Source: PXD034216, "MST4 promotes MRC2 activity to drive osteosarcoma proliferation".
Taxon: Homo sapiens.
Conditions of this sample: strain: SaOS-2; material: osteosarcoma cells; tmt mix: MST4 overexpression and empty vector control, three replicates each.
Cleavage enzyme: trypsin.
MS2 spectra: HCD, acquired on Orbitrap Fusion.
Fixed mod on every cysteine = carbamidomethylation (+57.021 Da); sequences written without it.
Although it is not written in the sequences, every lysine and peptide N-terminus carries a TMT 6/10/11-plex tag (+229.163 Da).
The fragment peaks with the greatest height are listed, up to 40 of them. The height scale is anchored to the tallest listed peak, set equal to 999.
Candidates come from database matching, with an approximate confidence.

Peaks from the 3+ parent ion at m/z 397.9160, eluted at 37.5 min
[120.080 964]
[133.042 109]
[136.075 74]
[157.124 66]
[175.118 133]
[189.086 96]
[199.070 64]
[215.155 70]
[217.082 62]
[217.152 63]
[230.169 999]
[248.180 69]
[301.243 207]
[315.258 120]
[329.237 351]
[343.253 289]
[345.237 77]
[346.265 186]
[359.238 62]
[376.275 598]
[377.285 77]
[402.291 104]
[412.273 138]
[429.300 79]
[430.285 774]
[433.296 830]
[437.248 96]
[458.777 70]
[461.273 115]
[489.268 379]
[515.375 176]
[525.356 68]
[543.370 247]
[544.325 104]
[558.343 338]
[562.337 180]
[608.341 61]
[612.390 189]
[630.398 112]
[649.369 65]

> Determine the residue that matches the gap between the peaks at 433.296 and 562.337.
Measured gap 129.041 versus residue mass 129.043: a match to glutamate (E).

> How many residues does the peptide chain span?
7 residues.

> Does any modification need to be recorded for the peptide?
No reportable modification.

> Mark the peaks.
* 230.169 = tag ion
* 433.296 = y2
* 430.285 = b2
* 376.275 = y1
* 343.253 = b1
* 543.370 = b3
* 612.390 = b4-18
* 562.337 = y3
* 515.375 = a3
* 412.273 = b2-18
* 315.258 = a1
* 630.398 = b4
* 544.325 = y3-18
* 402.291 = a2
* 189.086 = internal-SE-28
* 525.356 = b3-18
* 649.369 = y4
* 199.070 = internal-SE-18
* 217.152 = y2(2+)
* 217.082 = internal-SE

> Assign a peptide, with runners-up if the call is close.
LSLSEGK (0.99)

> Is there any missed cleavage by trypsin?
Zero.

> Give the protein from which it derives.
Cytokine-like nuclear factor N-PAC (GLYR1, Q49A26), residues 129 to 135.